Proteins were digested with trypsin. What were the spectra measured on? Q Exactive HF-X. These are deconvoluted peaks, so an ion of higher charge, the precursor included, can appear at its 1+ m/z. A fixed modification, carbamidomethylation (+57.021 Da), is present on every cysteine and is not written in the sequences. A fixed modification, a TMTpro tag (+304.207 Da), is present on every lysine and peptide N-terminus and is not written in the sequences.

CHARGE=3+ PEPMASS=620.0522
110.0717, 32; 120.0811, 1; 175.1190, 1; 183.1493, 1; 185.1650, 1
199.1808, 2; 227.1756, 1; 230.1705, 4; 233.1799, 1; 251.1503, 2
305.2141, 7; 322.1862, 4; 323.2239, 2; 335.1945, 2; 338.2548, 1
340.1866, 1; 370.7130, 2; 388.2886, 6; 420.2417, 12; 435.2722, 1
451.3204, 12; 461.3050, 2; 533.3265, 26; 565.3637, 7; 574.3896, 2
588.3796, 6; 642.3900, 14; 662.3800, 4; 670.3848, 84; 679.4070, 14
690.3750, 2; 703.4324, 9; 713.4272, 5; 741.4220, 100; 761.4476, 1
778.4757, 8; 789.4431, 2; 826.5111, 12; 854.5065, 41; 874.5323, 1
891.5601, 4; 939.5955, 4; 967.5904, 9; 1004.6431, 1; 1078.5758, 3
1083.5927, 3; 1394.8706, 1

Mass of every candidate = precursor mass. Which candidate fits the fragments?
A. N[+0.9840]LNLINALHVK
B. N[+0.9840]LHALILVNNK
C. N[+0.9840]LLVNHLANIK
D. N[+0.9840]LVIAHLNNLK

Option: B; peptide: N[+0.9840]LHALILVNNK. Matches among the b and y ions: 3 for A, 12 for B, 3 for C and 3 for D.

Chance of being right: 0.99
Fragment assignments: imm H 110.0717; internal LI-CO 199.1808; internal LI 227.1756; internal LH 251.1503; tag ion 305.2141; internal LHA 322.1862; b1 420.2417; internal LHAL 435.2722; y1 451.3204; b2 533.3265; y2 565.3637; a3 642.3900; y3-NH3 662.3800; b3 670.3848; y3 679.4070; a4 713.4272; b4 741.4220; y4-NH3 761.4476; y4 778.4757; a5 826.5111; b5 854.5065; y5-NH3 874.5323; y5 891.5601; a6 939.5955; b6 967.5904; y6 1004.6431